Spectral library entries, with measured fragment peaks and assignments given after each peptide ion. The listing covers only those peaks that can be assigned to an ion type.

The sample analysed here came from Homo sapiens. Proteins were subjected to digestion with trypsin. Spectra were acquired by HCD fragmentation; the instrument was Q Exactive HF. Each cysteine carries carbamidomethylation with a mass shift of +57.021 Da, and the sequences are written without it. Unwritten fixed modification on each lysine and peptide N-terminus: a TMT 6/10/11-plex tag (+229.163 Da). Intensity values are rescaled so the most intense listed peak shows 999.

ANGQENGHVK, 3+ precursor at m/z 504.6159
110.072:999 [imm H]
167.093:126 [int(GH-CO)]
172.072:34 [int(NG)]
195.088:121 [int(GH)]
209.140:73 [int(HV-CO)]
230.170:433 [tag ion]
237.135:64 [int(HV)]
273.212:63 [a1]
301.207:174 [b1]
306.705:89 [y3^2]
335.216:29 [y4^2]
359.249:30 [y1-NH3]
376.276:819 [y1]
387.255:38 [a2]
415.250:214 [b2]
444.276:54 [a3]
455.245:34 [b3-NH3]
457.334:34 [y2-H2O]
472.272:221 [b3]
475.344:855 [y2]
572.335:150 [a4]
583.304:34 [b4-NH3]
600.330:340 [b4]
612.403:93 [y3]
669.424:65 [y4]
701.378:103 [a5]
729.373:205 [b5]
783.468:30 [y5]
815.420:37 [a6]
843.415:187 [b6]
872.441:54 [a7]
882.425:31 [b7-H2O]
883.411:57 [b7-NH3]
900.437:220 [b7]
Assignment confidence: 99%

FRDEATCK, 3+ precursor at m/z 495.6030
112.087:52 [imm R-NH3]
120.081:91 [imm F]
133.043:80 [imm C(cam)]
230.170:999 [tag ion]
267.173:44 [b2^2]
324.687:240 [b3^2]
376.276:414 [y1]
377.239:95 [b1]
389.208:108 [b4^2]
516.314:82 [b2-NH3]
536.306:312 [y2]
631.340:370 [b3-NH3]
637.354:224 [y3]
648.368:48 [b3]
708.391:106 [y4]
760.382:208 [b4-NH3]
831.422:84 [b5-NH3]
837.434:56 [y5]
Assignment confidence: 99%

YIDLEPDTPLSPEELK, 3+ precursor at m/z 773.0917
136.076:274 [imm Y]
157.097:70 [int(SP-CO)]
167.082:45 [int(SP-H2O)]
181.097:58 [int(TP-H2O)]
183.149:275 [int(PL-CO)]
185.092:109 [int(SP)]
199.108:167 [int(TP)]
201.123:85 [int(LS)]
209.092:40 [int(EP-H2O)]
211.144:184 [int(PL)]
213.087:329 [int(PD)]
217.082:62 [int(DT)]
227.103:158 [int(EP)]
230.170:598 [tag ion]
259.092:39 [int(EE)]
280.165:42 [int(PLS-H2O)]
296.124:184 [int(PDT-H2O)]
298.176:150 [int(PLS)]
314.135:196 [int(PDT)]
356.145:120 [int(PEE)]
365.239:103 [a1]
376.276:708 [y1]
393.233:290 [b1]
422.752:71 [y5^2]
478.323:50 [a2]
489.360:361 [y2]
506.318:168 [b2]
600.392:69 [y3-H2O]
618.402:378 [y3]
621.344:999 [b3]
706.433:39 [a4]
729.434:99 [y4-H2O]
734.428:430 [b4]
747.444:229 [y4]
835.476:185 [a5]
844.497:598 [y5]
863.471:981 [b5]
931.530:210 [y6]
1044.614:42 [y7]
1075.551:165 [b7]
1141.665:51 [y8]
1158.588:83 [b8-H2O]
1176.599:52 [b8]
Assignment confidence: 99%